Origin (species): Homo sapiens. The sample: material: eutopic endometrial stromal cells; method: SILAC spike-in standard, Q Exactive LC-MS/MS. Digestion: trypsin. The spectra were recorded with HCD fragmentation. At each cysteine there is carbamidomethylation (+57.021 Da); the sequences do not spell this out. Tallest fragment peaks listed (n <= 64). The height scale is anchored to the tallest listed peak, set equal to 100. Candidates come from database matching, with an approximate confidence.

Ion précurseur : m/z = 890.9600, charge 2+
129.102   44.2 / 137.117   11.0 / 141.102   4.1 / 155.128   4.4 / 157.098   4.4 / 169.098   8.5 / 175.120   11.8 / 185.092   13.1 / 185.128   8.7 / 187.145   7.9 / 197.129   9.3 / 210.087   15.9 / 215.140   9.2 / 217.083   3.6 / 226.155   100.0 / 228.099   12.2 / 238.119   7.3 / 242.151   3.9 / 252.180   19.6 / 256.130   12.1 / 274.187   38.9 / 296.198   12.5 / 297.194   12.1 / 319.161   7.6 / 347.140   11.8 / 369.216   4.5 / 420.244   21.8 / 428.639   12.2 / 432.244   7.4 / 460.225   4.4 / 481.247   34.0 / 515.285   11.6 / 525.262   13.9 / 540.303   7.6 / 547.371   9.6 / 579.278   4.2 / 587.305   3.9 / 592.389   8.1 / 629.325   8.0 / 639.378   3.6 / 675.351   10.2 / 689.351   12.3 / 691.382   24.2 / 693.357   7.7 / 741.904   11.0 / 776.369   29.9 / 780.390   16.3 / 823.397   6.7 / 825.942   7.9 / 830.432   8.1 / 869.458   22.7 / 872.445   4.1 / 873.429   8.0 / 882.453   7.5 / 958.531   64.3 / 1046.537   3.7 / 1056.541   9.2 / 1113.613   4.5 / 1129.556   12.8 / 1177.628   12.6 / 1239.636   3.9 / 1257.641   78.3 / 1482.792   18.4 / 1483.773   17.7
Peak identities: 420.244 y4, 689.351 y7 +PGD, 958.531 y9 +LR, 1257.641 y12 +PSD, 629.325 y12^2+, 1482.792 y14 +PK, 741.904 y14^2+, 825.942 y16^2+ +PA, 228.099 b2 +(carb)-SP, 823.397 b8, 129.102 y1-H2O, 1056.541 y10-NH3, 1239.636 y12-H2O, 210.087 b2-H2O, 460.225 b9-NH3^2+, 882.453 parent-NH3^2+, 297.194 APK internal
What it could be: {"(carb)-SPAPKPSDLRPGDVSSK": 0.90}
Molecular formula: C75H125N23O27
Theoretical neutral mass: 1779.9115 Da
Precursor error: -3.4 ppm
Cleavages seen: 7 of 16
Organism: Homo sapiens
Residues whose order the peaks leave open: P4-K5, P6-D8, L9-R10, P11-D13, V14-K17